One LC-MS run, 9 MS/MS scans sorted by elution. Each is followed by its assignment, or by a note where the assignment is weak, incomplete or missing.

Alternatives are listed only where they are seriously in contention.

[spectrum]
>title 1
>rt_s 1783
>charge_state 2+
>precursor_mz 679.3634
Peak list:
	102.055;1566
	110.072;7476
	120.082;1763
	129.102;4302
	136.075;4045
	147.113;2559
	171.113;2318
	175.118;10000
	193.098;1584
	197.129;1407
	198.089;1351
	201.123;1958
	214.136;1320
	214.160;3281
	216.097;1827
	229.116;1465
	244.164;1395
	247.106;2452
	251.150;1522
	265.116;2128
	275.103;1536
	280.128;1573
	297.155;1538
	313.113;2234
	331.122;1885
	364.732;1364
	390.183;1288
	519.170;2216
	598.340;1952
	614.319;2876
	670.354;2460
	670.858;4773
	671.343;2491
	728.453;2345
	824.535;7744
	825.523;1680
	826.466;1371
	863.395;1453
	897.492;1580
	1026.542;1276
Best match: QSVEADINGLRR, probability 0.65
Matched peaks: 102.055 = Imm-E, 175.118 = y1, 198.089 = b2-H2O, 216.097 = b2, 297.155 = b3-H2O, 364.732 = y6 2+, 598.340 = y5-NH3, 670.354 = parent-H2O 2+, 670.858 = parent-NH3 2+, 728.453 = y6, 826.466 = y7-NH3, 897.492 = y8-NH3, 1026.542 = y9-NH3

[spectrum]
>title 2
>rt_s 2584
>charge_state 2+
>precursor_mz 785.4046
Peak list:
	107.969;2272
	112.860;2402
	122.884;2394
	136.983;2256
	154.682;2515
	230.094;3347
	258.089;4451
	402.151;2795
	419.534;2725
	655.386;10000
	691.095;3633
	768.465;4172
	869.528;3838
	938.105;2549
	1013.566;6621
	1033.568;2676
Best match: ADLPC(cam)GSTIGPLAAAR, probability 0.90
Theoretical neutral mass: 1568.7981 Da
Error: -2.2 ppm
Backbone bonds with an ion: 4 of 15
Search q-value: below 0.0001
Source protein: Probable M18 family aminopeptidase 2 (apeB, P9WHT1)
Location: 373-388
Matched peaks: 230.094 = int. PC(cam)-CO, 258.089 = int. PC(cam), 655.386 = y7, 768.465 = y8, 869.528 = y9, 1013.566 = y11

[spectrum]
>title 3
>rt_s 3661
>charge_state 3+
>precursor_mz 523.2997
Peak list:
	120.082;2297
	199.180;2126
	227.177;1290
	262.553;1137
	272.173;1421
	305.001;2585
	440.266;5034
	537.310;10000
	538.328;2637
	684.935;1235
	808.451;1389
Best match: LLGSFELTGIPPAPR, probability 0.90
Theoretical neutral mass: 1566.8770 Da
Error: +0.2 ppm
Backbone bonds with an ion: 4 of 14
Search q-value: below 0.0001
Source protein: Chaperone protein DnaK (dnaK, P9WMJ9)
Location: 427-441
Matched peaks: 120.082 = Imm-F, 199.180 = a2, 227.177 = b2, 272.173 = y2, 440.266 = y4, 537.310 = y5

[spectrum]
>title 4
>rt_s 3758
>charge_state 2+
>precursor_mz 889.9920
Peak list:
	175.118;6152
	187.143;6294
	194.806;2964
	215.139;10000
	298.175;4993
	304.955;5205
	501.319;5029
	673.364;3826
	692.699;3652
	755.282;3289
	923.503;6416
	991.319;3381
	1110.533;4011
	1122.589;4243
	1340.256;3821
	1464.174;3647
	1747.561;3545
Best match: TLTLEVAQHLGDNLVR, probability 0.90
Theoretical neutral mass: 1777.9686 Da
Error: +0.4 ppm
Backbone bonds with an ion: 6 of 15
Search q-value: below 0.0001
Source protein: ATP synthase subunit beta (atpD, P9WPU5)
Location: 59-74
Matched peaks: 175.118 = y1, 187.143 = a2, 215.139 = b2, 298.175 = b3-H2O, 501.319 = y4, 673.364 = y6, 923.503 = y8, 1122.589 = y10

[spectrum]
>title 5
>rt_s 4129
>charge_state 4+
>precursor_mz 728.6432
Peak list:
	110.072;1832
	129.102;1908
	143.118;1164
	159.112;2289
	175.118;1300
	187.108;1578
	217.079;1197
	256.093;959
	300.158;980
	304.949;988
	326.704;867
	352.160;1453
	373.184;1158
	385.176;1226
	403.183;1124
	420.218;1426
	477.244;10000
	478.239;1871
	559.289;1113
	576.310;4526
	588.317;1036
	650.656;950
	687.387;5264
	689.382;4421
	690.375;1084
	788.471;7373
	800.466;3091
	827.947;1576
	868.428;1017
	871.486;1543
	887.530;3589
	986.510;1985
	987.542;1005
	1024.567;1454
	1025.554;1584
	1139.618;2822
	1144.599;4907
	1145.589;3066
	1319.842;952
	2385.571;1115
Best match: KPFQSVIADTGISVSEIDHVVLVGGSTR, probability 0.90
Theoretical neutral mass: 2910.5451 Da
Error: -0.5 ppm
Backbone bonds with an ion: 13 of 27
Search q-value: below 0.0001
Source protein: Chaperone protein DnaK (dnaK, P9WMJ9)
Location: 291-318
Matched peaks: 110.072 = Imm-H, 159.112 = int. SV-CO, 175.118 = y1, 187.108 = int. SV, 300.158 = int. IAD, 352.160 = int. DHV, 373.184 = int. PFQ, 403.183 = int. SVSE, 420.218 = y4, 477.244 = y5, 559.289 = y6-NH3, 576.310 = y6, 588.317 = b5, 687.387 = b6, 689.382 = y7, 788.471 = y8, 800.466 = b7, 827.947 = y16 2+, 887.530 = y9, 1139.618 = y11, 1144.599 = b11

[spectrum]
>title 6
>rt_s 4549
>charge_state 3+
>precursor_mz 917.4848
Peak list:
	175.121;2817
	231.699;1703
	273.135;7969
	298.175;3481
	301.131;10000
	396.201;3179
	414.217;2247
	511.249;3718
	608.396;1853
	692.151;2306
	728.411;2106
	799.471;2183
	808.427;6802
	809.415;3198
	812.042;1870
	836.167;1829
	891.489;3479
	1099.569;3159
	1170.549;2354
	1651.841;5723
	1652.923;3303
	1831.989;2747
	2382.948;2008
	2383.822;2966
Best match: HYIGGLLHHAPSLLAFTNPTVNSYK, probability 0.90
Theoretical neutral mass: 2749.4340 Da
Error: -0.5 ppm
Backbone bonds with an ion: 6 of 24
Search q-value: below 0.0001
Source protein: Glutamine synthetase (glnA1, P9WN39)
Location: 304-328
Matched peaks: 273.135 = a2, 298.175 = int. PSL, 301.131 = b2, 396.201 = b3-H2O, 414.217 = b3, 511.249 = y4, 808.427 = y7, 891.489 = b8, 1099.569 = b10

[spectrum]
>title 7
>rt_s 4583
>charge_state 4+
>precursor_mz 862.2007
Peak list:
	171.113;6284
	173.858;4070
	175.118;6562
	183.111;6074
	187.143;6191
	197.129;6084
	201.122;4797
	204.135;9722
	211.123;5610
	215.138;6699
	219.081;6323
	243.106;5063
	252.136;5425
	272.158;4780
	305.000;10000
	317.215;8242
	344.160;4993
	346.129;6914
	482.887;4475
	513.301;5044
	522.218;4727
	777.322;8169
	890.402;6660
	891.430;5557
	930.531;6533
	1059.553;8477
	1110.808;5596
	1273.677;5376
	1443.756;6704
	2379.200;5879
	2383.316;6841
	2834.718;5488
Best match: AM(ox)LQDMAILTGGQVISEEVGLTLENADLSLLGK, probability 0.75; AMLQDM(ox)AILTGGQVISEEVGLTLENADLSLLGK, probability 0.15
Source protein: Chaperonin GroEL 2 (groEL2, P9WPE7)
Location: 285-317
Matched peaks (best match): 204.135 = y2, 219.081 = b2, 243.106 = int. GGQ, 272.158 = int. LTG, 317.215 = y3, 777.322 = b7, 890.402 = b8, 930.531 = y9, 1059.553 = y10, 1273.677 = y12

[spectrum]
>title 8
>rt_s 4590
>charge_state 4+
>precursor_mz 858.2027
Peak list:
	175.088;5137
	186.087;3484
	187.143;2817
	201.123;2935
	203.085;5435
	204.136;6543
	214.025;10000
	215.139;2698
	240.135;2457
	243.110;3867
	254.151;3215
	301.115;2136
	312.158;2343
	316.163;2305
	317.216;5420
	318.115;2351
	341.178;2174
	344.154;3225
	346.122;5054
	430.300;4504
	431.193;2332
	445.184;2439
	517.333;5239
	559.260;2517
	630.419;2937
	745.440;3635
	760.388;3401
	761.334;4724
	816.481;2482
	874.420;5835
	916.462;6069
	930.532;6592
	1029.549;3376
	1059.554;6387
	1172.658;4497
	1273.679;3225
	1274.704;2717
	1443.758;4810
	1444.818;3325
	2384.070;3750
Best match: AMLQDMAILTGGQVISEEVGLTLENADLSLLGK, probability 0.99
Theoretical neutral mass: 3428.7783 Da
Error: +1.0 ppm
Backbone bonds with an ion: 16 of 32
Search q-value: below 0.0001
Source protein: Chaperonin GroEL 2 (groEL2, P9WPE7)
Location: 285-317
Matched peaks: 175.088 = a2, 186.087 = int. GQ, 187.143 = int. LT-CO, 201.123 = int. IS, 203.085 = b2, 204.136 = y2, 215.139 = int. LT, 243.110 = int. GGQ, 301.115 = int. NAD, 316.163 = b3, 317.216 = y3, 344.154 = int. TGGQ, 346.122 = int. SEE, 430.300 = y4, 431.193 = int. DMAI, 517.333 = y5, 559.260 = b5, 630.419 = y6, 745.440 = y7, 761.334 = b7, 816.481 = y8, 874.420 = b8, 930.532 = y9, 1059.554 = y10, 1172.658 = y11, 1273.679 = y12

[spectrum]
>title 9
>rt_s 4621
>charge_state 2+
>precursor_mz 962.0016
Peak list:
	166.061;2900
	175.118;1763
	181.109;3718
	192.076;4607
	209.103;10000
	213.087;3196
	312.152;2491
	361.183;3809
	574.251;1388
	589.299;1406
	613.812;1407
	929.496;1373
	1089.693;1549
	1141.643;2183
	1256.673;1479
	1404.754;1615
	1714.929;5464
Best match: AHPDVFDVLLQVLDEGR, probability 0.90
Theoretical neutral mass: 1921.9898 Da
Error: -0.6 ppm
Backbone bonds with an ion: 7 of 16
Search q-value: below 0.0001
Source protein: Chaperone protein ClpB (clpB, P9WPD1)
Location: 684-700
Matched peaks: 175.118 = y1, 181.109 = a2, 209.103 = b2, 213.087 = int. PD, 312.152 = int. PDV, 361.183 = y3, 574.251 = int. PDVFD, 589.299 = y5, 929.496 = y8, 1141.643 = y10, 1256.673 = y11, 1714.929 = y15

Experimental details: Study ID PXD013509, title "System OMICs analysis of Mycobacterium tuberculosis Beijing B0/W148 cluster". Species sampled: Mycobacterium tuberculosis. Cells grown statically in Middlebrook 7H9 with OADC, bead-beating lysis, SDS/DTT, 1D SDS-PAGE, in-gel trypsin digestion (fractionated or total load), C18 cleanup; nano-LC C18 with Q Exactive HF, data-dependent top-25 HCD. Proteolysis: trypsin.